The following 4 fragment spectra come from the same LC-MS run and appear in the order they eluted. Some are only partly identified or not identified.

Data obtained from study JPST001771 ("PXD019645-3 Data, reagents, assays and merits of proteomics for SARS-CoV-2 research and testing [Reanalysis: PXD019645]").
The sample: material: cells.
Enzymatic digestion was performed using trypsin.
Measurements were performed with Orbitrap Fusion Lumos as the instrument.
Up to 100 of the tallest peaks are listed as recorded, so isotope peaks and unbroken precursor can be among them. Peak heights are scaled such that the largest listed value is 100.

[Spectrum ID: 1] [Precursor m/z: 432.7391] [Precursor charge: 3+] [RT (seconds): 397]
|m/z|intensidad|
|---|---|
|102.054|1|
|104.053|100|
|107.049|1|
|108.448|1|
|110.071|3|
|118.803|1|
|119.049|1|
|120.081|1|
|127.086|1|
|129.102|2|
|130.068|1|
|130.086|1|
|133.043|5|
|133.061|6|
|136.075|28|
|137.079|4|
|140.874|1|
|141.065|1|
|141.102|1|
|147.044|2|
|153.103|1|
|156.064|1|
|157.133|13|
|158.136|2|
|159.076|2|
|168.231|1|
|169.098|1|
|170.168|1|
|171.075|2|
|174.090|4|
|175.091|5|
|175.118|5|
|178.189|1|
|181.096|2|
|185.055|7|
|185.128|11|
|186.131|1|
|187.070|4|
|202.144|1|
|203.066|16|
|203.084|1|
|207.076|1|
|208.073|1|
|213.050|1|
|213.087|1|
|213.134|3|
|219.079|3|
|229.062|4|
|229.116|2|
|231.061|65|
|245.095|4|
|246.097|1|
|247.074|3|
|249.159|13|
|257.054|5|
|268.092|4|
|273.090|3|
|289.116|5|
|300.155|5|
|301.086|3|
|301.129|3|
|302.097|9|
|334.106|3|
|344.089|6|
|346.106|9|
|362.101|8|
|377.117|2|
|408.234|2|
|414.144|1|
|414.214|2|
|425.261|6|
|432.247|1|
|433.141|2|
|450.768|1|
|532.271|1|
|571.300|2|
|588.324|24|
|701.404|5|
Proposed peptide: not identified

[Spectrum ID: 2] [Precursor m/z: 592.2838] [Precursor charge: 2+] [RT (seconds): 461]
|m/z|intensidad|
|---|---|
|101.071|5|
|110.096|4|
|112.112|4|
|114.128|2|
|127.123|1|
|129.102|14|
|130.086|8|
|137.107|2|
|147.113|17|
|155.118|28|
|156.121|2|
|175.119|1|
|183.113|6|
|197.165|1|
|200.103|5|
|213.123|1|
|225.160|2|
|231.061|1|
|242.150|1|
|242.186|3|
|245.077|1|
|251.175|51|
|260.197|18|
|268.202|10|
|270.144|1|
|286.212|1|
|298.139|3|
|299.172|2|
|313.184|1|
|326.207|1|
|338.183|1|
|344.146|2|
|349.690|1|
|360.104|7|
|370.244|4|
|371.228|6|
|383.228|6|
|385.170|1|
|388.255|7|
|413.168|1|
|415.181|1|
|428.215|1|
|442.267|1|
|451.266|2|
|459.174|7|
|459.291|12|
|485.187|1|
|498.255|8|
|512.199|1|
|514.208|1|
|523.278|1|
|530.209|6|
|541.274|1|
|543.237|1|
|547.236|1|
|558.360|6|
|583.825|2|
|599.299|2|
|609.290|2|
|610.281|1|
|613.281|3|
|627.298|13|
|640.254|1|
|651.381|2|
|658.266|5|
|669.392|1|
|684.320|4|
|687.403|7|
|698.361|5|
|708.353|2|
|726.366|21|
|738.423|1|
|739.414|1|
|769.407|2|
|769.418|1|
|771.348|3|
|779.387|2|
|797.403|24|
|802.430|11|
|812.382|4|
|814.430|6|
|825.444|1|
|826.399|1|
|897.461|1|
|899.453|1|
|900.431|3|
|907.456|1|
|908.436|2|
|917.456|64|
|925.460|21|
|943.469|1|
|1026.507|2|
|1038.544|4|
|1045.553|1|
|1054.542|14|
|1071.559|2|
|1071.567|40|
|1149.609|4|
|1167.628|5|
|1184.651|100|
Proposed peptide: unassigned

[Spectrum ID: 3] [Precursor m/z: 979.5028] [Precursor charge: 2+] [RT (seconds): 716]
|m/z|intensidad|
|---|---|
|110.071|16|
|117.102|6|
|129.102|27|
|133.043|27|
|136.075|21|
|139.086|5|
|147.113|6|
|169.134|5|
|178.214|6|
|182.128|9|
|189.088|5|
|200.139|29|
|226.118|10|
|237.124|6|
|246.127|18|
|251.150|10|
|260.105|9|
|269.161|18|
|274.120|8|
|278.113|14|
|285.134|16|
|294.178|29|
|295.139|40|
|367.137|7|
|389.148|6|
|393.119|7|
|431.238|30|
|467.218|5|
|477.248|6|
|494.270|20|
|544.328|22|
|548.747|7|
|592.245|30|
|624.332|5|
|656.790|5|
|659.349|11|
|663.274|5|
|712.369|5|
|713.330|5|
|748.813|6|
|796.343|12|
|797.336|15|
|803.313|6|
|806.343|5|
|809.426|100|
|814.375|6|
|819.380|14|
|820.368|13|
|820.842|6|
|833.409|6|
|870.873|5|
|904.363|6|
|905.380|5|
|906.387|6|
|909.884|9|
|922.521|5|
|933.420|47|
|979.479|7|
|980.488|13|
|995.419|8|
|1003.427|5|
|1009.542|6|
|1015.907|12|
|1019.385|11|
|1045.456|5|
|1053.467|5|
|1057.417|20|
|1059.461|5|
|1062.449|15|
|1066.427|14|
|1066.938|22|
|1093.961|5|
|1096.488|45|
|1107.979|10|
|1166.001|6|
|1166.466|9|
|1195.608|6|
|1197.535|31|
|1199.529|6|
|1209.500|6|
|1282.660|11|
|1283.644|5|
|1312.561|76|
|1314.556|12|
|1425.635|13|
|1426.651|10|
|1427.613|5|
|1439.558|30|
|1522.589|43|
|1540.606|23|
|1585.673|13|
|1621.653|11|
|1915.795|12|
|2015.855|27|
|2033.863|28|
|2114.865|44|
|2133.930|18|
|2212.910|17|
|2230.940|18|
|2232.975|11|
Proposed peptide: STTSLSVSWSIPPPQQSR (more likely than not, 70%); or something else (less likely, 30%)
Fragment annotation:
- 712.369: y6
- 809.426: y7
- 922.521: y8
- 1009.542: y9
- 1195.608: y10
- 1282.660: y11
- 189.088: b2

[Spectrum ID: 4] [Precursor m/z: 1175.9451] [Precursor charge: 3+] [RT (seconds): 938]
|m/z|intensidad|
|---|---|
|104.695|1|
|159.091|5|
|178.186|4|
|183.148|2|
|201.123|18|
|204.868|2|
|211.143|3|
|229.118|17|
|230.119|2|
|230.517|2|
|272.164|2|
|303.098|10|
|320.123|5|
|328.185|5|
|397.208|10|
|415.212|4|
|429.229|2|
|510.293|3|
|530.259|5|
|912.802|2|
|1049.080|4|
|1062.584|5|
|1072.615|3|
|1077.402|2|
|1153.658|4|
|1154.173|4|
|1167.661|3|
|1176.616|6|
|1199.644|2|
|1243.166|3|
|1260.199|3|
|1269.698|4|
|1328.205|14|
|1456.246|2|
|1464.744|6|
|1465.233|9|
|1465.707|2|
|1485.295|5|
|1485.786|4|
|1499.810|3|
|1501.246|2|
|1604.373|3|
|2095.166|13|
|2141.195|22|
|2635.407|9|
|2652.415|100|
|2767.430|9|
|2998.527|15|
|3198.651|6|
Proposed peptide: DLVSLAC(cam)DPASQQPGPPTLRPTRPLQTVPLWD (highly likely, 90%)
Fragment annotation:
- 320.123: y2
- 530.259: y4
- 2141.195: y19
- 2652.415: y24
- 2767.430: y25
- 2998.527: y27
- 3198.651: y29
- 229.118: b2
- 328.185: b3
- 415.212: b4
- 1062.584: y19-NH3++
- 1269.698: y23-NH3++
- 2635.407: y24-NH3
- 397.208: b4-H2O
- 510.293: b5-H2O
- 201.123: a2
- 183.148: int. PL-CO
- 211.143: int. PL
- 159.091: imm(W)
- 230.119: b2 isotope